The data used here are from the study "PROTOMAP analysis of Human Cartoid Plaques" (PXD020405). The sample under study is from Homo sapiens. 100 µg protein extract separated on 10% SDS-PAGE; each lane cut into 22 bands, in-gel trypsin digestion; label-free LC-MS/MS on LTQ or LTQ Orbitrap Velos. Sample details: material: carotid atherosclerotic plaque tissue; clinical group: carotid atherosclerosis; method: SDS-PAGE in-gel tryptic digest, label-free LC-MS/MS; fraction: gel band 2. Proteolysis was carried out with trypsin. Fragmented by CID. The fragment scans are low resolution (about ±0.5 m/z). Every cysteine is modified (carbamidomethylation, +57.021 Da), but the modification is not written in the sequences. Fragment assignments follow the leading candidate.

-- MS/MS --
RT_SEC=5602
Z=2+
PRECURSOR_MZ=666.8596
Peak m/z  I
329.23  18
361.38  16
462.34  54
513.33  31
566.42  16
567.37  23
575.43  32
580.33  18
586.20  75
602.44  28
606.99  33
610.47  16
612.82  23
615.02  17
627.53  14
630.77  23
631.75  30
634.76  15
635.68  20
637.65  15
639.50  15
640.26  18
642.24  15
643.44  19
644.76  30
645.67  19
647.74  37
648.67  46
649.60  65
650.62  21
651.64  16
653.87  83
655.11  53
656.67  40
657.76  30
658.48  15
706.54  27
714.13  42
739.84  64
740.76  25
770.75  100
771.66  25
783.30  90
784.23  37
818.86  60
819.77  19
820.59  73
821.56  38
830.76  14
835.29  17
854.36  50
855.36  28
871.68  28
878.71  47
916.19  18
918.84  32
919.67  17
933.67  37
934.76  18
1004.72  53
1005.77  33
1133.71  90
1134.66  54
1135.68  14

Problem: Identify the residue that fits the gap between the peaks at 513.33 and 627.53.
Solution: The separation is 114.20, consistent with asparagine (N) at residue mass 114.04.

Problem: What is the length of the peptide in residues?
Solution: It has 11 residues.

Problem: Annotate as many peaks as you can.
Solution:
mz,ion
361.38,y2
462.34,y3
575.43,y4
706.54,y5
820.59,y6
933.67,y7
1004.72,y8
1133.71,y9
567.37,y9++
631.75,y10++
329.23,b3
513.33,b5
627.53,b6
871.68,b8
610.47,b6-NH3
821.56,y6 13C
934.76,y7 13C
1005.77,y8 13C
1134.66,y9 13C

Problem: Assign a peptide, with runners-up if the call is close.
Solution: {"AKEALNMLTWR": "secure"}

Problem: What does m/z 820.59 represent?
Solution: For m/z 820.59, the assignment is y6: the last 6 residues (NMLTWR), charge 1+.